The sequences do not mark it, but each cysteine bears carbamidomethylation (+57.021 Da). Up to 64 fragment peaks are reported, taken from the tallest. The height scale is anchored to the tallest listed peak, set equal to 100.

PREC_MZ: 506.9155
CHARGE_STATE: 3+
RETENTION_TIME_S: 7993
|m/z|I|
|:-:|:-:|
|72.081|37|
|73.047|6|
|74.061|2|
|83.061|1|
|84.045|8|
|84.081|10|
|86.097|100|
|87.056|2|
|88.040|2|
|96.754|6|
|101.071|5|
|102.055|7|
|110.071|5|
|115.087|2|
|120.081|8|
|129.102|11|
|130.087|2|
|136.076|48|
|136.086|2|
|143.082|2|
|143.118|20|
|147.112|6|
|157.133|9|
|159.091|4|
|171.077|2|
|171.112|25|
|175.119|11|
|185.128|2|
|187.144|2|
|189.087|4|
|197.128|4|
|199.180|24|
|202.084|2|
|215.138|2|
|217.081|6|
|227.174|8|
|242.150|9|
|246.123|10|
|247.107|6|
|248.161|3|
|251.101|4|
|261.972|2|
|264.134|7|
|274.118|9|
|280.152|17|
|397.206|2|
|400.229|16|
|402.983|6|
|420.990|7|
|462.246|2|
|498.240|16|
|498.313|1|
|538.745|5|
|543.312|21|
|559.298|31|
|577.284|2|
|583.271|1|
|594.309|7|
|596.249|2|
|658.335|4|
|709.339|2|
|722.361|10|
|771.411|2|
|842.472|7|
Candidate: ILTDYGFDGHPQR
Chance of being right: 0.99
Precursor error: -1.1 ppm | Backbone bonds with an ion: 6 of 12 | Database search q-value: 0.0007 | Source protein: NADH dehydrogenase [ubiquinone] iron-sulfur protein 3, mitochondrial (TRIADDRAFT_52564, B3RJ43) | Residues: 190-202
Annotated peaks: [(74.06, "imm T"), (84.05, "imm Q-NH3"), (86.10, "imm L/I"), (88.04, "imm D"), (101.07, "imm Q"), (110.07, "imm H"), (120.08, "imm F"), (136.08, "imm Y"), (175.12, "y1"), (199.18, "a2"), (227.17, "b2"), (400.23, "y3"), (538.75, "y9 2+"), (577.28, "y5-NH3"), (594.31, "y5"), (709.34, "y6")]

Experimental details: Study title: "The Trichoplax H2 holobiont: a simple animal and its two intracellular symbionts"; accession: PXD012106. In terms of species, the sample is from Trichoplax sp. H2. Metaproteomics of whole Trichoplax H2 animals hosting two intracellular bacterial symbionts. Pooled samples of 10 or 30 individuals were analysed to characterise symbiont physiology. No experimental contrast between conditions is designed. Sample conditions: material: whole animals. Proteolysis was carried out with trypsin. How were the spectra acquired? On Q Exactive, using HCD.